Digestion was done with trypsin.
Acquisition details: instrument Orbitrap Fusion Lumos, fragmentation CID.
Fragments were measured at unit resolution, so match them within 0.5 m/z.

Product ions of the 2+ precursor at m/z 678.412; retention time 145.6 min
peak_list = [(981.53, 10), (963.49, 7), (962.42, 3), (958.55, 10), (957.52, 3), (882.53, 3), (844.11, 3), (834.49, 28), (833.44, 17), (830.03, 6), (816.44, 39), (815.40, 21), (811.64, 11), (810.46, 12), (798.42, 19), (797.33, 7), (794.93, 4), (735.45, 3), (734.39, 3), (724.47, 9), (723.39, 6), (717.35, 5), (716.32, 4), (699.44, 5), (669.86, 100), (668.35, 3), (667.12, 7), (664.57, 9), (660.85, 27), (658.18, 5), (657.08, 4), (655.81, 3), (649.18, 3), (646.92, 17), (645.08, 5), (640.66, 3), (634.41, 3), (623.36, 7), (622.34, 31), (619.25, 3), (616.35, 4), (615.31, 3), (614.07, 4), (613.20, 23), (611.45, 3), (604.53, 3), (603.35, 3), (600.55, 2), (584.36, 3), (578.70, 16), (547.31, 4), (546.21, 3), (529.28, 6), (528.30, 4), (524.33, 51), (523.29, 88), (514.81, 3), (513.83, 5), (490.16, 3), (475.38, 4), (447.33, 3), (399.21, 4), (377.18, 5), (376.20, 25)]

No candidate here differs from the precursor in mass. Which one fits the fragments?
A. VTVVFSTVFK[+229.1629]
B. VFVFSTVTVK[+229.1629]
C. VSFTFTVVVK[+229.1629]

Choice A (VTVVFSTVFK[+229.1629]).

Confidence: 0.99
Peak annotations: [(376.20, "y1"), (523.29, "y2"), (622.34, "y3"), (723.39, "y4"), (810.46, "y5"), (957.52, "y6"), (399.21, "b4"), (546.21, "b5"), (734.39, "b7"), (833.44, "b8"), (528.30, "b5-H2O"), (716.32, "b7-H2O"), (815.40, "b8-H2O"), (962.42, "b9-H2O"), (377.18, "y1 iso1"), (623.36, "y3 iso1")]